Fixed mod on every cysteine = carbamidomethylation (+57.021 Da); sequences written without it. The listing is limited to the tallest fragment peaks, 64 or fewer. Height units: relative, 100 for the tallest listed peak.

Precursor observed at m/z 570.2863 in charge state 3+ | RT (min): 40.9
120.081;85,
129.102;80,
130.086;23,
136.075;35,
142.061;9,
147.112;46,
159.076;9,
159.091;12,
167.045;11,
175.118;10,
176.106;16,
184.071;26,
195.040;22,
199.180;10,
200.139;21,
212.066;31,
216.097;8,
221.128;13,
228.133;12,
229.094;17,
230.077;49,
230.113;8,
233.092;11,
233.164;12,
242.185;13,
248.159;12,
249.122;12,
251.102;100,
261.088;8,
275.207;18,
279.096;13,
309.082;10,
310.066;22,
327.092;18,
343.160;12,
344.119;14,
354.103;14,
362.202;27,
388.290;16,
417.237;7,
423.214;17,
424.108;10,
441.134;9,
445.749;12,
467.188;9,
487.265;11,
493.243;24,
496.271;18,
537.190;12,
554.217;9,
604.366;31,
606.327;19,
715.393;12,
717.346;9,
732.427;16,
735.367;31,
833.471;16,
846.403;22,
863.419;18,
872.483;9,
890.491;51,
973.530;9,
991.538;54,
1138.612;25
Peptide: NNDNLFTGTQSELKK
Assignment confidence: 99%
Modified residues: none
Formula: C72H117N21O27
Error: -3.3 ppm
Cleavages seen: 11 of 14
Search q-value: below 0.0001
Protein match: Synaptonemal complex protein 3 (Sycp3, P70281)
Location: 210-224
Taxon: Mus musculus
Measured neutral mass: 1707.837 Da
Labelled peaks: 120.081: F immonium, 129.102: y1-H2O, 130.086: y1-NH3, 147.112: y1, 159.076: internal TG, 200.139: internal NL-CO, 212.066: b2-NH3, 216.097: internal QS, 221.128: internal FT-CO, 228.133: internal NL, 229.094: b2, 230.077: internal ND, 230.113: internal TQ, 242.185: internal LK, 249.122: internal FT, 275.207: y2, 327.092: b3-NH3, 343.160: internal DNL, 344.119: b3, 388.290: y3, 417.237: y7^2, 441.134: b4-NH3, 445.749: y8^2, 487.265: y9-H2O^2, 496.271: y9^2, 554.217: b5-NH3, 604.366: y5, 715.393: y6-NH3, 732.427: y6, 833.471: y7, 872.483: y8-H2O, 890.491: y8, 973.530: y9-H2O, 991.538: y9, 1138.612: y10

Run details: The sample comes from Mus musculus. Conditions of this sample: material: male germ cells; time: round spermatids; fraction: fraction 1. The sample was digested using trypsin. Data were collected with HCD fragmentation on Q Exactive HF.